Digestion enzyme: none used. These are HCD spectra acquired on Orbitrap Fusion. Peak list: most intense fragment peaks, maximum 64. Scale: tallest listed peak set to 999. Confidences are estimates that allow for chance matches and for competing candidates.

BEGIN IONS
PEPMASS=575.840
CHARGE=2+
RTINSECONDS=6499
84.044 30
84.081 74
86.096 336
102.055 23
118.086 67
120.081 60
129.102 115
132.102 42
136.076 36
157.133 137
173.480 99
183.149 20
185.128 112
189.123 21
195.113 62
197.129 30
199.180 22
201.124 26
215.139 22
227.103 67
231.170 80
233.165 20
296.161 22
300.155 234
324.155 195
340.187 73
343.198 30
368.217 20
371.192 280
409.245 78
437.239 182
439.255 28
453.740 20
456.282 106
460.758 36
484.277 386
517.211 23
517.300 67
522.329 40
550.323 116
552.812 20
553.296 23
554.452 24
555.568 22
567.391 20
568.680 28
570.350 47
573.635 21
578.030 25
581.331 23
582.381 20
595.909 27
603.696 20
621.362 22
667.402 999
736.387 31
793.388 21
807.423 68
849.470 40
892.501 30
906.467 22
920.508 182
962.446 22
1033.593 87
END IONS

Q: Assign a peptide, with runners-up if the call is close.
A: ALDALPPELLV 0.99

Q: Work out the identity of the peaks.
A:
84.044 immonium E-H2O
86.096 immonium L/I
102.055 immonium E
118.086 y1
157.133 a2
185.128 b2
195.113 PP internal
227.103 PE internal
231.170 y2
300.155 b3
324.155 PPE internal
340.187 PEL internal
343.198 a4
371.192 b4
437.239 LPPE internal
456.282 a5
484.277 b5
550.323 PPELL internal
570.350 y5
581.331 b6
667.402 y6
807.423 b8
920.508 b9
1033.593 b10

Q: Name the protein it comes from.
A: F-box only protein 17 (FBXO17, Q96EF6), residues 17 to 27.

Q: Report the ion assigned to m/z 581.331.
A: The ion b6 gives the peak at m/z 581.331; it corresponds to the first 6 residues (ALDALP), charge 1+.